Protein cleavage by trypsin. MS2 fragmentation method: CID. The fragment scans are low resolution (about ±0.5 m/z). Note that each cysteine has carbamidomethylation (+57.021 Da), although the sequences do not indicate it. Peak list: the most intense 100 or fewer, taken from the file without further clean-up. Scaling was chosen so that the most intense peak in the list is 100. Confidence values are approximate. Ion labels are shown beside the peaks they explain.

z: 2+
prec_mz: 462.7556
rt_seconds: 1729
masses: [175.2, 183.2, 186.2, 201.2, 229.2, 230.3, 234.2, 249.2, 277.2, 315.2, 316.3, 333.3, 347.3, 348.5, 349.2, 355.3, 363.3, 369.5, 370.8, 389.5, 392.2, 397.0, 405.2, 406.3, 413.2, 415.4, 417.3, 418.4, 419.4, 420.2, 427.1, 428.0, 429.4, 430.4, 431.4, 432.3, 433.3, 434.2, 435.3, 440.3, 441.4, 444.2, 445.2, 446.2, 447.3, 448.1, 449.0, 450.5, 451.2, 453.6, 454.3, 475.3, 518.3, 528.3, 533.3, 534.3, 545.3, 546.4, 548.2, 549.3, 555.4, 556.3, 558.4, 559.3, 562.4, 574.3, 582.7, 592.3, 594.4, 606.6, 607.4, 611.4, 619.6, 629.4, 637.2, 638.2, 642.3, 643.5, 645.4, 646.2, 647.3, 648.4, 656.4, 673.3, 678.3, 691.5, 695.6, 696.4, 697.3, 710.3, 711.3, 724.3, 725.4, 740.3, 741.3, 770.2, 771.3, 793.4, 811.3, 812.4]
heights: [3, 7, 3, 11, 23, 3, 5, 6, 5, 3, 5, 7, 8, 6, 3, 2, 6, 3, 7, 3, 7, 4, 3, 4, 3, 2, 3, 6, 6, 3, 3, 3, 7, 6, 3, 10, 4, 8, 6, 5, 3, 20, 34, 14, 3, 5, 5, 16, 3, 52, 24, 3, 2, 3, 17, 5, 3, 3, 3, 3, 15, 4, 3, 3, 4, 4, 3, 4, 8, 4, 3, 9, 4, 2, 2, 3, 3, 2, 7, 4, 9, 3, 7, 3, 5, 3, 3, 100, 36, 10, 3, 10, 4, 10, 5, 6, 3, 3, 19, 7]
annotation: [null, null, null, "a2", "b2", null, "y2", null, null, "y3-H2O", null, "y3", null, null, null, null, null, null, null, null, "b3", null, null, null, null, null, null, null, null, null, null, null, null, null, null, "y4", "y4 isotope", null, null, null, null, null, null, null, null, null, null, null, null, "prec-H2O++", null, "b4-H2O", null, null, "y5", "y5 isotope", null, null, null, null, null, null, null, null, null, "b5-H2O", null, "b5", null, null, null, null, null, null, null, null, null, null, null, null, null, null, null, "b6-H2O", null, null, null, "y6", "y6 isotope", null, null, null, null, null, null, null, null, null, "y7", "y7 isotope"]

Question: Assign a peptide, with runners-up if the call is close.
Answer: LDYTVVSK
Certainty: secure
Other possibilities: n/a

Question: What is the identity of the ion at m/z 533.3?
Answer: m/z 533.3 is identified as y5, representing the last 5 residues (TVVSK), charge 1+.

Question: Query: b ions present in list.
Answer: b2, b3 and b5.

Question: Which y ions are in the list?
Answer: y2, y3, y4, y5, y6 and y7.

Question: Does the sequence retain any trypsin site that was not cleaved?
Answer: It has none.